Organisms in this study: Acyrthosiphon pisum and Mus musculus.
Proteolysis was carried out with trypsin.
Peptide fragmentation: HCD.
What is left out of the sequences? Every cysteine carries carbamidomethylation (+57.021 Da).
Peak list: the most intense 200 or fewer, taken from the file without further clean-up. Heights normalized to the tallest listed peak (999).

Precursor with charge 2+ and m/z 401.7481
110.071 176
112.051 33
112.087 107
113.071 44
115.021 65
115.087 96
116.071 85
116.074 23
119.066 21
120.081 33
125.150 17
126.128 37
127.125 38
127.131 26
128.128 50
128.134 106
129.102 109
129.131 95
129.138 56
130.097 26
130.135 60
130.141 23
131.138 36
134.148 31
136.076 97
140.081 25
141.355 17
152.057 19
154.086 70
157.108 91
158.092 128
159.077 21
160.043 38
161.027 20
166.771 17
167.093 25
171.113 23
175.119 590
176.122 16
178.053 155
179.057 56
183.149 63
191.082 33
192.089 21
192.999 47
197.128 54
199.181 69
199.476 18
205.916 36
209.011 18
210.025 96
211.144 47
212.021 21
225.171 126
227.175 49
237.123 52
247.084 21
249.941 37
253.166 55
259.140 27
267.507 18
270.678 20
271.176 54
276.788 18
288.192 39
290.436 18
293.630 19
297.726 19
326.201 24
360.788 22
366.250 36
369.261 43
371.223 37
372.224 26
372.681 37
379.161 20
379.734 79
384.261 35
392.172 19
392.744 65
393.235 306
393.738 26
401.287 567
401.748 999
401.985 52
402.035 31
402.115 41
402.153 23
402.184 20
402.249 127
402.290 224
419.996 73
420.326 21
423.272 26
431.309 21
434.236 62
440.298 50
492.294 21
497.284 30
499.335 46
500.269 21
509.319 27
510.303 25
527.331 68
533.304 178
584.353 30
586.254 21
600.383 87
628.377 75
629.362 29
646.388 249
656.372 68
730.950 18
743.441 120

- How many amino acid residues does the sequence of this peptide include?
  Peptide length = 7 residues.

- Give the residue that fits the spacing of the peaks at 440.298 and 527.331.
  The gap equals 87.033 and corresponds to serine (S), which has a residue mass of 87.032.

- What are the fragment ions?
  175.119 y1, 434.236 y4, 533.304 y5, 646.388 y6, 369.261 b3, 440.298 b4, 527.331 b5, 628.377 b6, 157.108 y1-H2O, 158.092 y1-NH3, 259.140 y2-NH3, 629.362 y6-NH3, 253.166 b2-NH3, 423.272 b4-NH3, 509.319 b5-H2O, 510.303 b5-NH3, 499.335 a5, 600.383 a6, 392.744 parent-H2O++, 393.235 parent-NH3++, 401.748 parent++, 112.087 imm R-NH3, 176.122 y1 isotope, 393.738 parent-NH3++ isotope

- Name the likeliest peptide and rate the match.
    RLVASTR, 99%

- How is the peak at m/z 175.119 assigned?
  m/z 175.119 is y1: the last residue (R), charge 1+.